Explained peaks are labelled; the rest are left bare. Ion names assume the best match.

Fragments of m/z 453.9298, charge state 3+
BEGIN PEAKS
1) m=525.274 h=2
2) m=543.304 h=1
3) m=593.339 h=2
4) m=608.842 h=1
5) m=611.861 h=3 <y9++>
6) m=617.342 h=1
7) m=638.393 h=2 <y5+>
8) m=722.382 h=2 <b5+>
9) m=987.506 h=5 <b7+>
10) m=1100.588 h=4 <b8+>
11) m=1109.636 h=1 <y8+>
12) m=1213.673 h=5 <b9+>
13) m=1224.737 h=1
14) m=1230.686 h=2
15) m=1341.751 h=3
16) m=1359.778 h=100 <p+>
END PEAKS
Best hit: HLQEK(+86.04)HQLLK
Confidence: fairly high
Lower-ranked matches: none
Modified residues: hydroxyisobutyrylation on K5
Chemical formula: C61H102N18O17
Monoisotopic mass: 1358.7670 Da
Mass error: +0.4 ppm
Intensity explained: 90%
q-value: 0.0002
Protein: STE20-like serine/threonine-protein kinase (Slk, O54988)
Organism: Mus musculus

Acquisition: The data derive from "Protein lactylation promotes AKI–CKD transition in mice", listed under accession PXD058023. The analysed material came from Mus musculus. Sample conditions: material: kidney. Enzyme used for proteolysis: trypsin. MS used: timsTOF Pro. The peak lists were processed by MaxQuant, which moves fragments of known charge to their 1+ m/z.